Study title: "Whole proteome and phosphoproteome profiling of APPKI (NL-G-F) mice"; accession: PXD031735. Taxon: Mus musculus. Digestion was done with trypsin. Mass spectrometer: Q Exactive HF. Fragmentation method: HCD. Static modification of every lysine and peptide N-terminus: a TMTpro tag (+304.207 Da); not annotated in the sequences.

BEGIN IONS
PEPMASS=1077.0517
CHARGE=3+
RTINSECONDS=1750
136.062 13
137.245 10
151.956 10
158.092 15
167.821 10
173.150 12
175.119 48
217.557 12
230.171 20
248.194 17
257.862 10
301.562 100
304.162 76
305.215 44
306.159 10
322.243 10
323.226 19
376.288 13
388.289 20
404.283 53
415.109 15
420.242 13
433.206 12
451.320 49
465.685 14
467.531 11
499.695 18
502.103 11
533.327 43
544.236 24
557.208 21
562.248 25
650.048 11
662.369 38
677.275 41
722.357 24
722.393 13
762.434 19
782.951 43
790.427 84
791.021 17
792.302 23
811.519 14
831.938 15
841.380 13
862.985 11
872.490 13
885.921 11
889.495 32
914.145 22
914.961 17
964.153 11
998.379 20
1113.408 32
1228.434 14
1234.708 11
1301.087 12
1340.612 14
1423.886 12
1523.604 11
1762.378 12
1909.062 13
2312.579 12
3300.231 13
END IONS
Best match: VEEQVEDS[Phospho]DDEEDDDS[Phospho]HDDEEER (prob. 0.99)
Mods: phosphorylation on S8 and phosphorylation on S16
Chemical formula: C113[13C]7H180N30[15N]2O68P2
Theoretical neutral mass: 3228.1261 Da
Share of listed intensity explained: 49%
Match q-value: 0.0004
Observed mass: 3228.133 Da
Fragment matches: 790.427: b4, 304.162: y2, 404.283: b1, 175.119: y1, 305.215: tag ion, 533.327: b2, 677.275: y5, 662.369: b3, 889.495: b5, 1113.408: y9-H3PO4, 562.248: y4, 544.236: y4-H2O, 792.302: y6, 557.208: y9-H3PO4(2+), 998.379: y8-H3PO4, 762.434: a4, 499.695: y8-H3PO4(2+), 158.092: y1-NH3, 1228.434: y10-H3PO4, 376.288: a1, 433.206: y3